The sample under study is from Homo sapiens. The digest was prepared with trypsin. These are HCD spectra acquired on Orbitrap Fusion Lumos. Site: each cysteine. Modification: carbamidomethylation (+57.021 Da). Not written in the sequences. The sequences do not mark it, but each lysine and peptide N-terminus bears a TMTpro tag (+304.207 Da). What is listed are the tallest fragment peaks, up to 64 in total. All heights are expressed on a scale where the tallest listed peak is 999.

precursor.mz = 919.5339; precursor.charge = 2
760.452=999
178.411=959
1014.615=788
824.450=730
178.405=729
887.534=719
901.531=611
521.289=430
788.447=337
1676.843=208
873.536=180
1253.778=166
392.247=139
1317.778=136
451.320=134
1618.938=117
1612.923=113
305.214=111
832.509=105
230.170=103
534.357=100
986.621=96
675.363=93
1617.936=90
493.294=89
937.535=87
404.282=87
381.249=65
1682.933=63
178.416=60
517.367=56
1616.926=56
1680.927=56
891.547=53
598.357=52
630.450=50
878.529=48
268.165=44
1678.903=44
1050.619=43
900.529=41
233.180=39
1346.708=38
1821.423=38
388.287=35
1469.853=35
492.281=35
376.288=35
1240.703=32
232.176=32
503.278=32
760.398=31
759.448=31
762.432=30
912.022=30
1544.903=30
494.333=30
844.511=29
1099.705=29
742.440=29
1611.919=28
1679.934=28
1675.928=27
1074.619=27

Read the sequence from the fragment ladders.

The precursor's neutral mass is 1837.053 Da, given m/z 919.5339 and charge 2+.

The y ions, taken from the C-terminus, build up from water plus a proton (19.018):
y1 451.320: +432.302 = K(+304.21)
y2 598.357: +147.037 = M(+15.99)
y4 824.450: +226.093 = a mass that would fit E + P
y5 937.535: +113.085 = L/I
y6 1050.619: +113.084 = L/I
y? 1317.778: +267.159 = a gap of unknown composition
Between the last y ion and the whole peptide (MH+): 520.28 = a mass that would fit D + T, or E + S, after taking off the terminal +304.21

The b ions, taken from the N-terminus, build up from a proton (1.007):
b1 392.247: +391.240 = S with the terminal +304.21
b2 521.289: +129.042 = E
b4 675.363: +154.074 = a mass that would fit G + P
b5 788.447: +113.084 = L/I
b6 901.531: +113.084 = L/I
b7 1014.615: +113.084 = L/I
b9 1240.703: +226.088 = a mass that would fit E + P
Interval from the last b ion to the full peptide (MH+ less H2O): 579.35 = a mass that would fit K(+304.21) + M(+15.99)

Sequence with mass gaps: SE[gap 154.074]LLL[gap 226.088]M[Oxidation]K. Mass does not tell L from I, so L stands for either.

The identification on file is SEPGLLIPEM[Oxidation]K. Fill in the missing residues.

Gap 154.074 -> PG (154.074)
Gap 226.088 -> PE (226.095)
The whole peptide comes to 1837.052 Da, against 1837.053 measured.

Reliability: almost certain, 99%
Interpreted peaks: y1+ 451.320 | y2+ 598.357 | y4+ 824.450 | y5+ 937.535 | y6+ 1050.619 | y9+ 1317.778 | b1+ 392.247 | b2+ 521.289 | b4+ 675.363 | b5+ 788.447 | b6+ 901.531 | b7+ 1014.615 | b9+ 1240.703 | y2-CH4SO+ 534.357 | y7-CH4SO+ 1099.705 | y9-CH4SO+ 1253.778 | b2-H2O+ 503.278 | a2+ 493.294 | a5+ 760.452 | a6+ 873.536 | a7+ 986.621 | prec-CH4SO++ 887.534 | internal-PGL 268.165 | internal-PGLL 381.249 | internal-PGLLI 494.333 | whole tag 305.214